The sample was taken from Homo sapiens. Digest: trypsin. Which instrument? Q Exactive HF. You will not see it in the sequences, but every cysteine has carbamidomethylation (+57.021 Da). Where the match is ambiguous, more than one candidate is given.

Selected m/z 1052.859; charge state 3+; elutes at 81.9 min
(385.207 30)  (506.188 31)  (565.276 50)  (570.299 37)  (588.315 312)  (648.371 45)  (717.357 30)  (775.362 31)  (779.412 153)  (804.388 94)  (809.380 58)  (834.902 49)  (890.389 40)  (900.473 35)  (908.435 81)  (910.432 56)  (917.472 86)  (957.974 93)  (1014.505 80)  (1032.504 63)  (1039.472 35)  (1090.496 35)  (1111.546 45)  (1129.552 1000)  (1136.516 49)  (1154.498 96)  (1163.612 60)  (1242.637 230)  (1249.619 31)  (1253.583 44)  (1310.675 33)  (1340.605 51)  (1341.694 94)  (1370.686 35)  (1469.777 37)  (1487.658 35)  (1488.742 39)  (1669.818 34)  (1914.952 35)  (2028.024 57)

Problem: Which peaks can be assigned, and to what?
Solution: int(PSSI) (385.207); int(FQDD) (506.188); y10++ (565.276); y5-H2O (570.299); y5 (588.315); b5 (648.371); y6 (717.357); b6 (779.412); y7 (804.388); b14++ (834.902); b15++ (908.435); y8 (917.472); b16++ (957.974); b17++ (1014.505); y9 (1032.504); y10-H2O (1111.546); y10 (1129.552); b10 (1163.612); y11 (1242.637); b11 (1310.675); y12 (1341.694); b17 (2028.024)

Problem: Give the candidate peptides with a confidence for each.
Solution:
  KKEVYMPSSIFQDDFVIPDISEPGTWK	0.99

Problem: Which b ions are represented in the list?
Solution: b5, b6, b10, b11, b14, b15, b16 and b17.

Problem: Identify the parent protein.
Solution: Complement C4-A (C4A, P0C0L4), residues 188 to 214; the same sequence is also encoded elsewhere (other genes: 1).

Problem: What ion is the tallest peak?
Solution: The signal at m/z 1129.552 corresponds to y10, namely the last 10 residues (PDISEPGTWK), charge 1+.

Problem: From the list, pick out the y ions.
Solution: y5, y6, y7, y8, y9, y10, y11 and y12.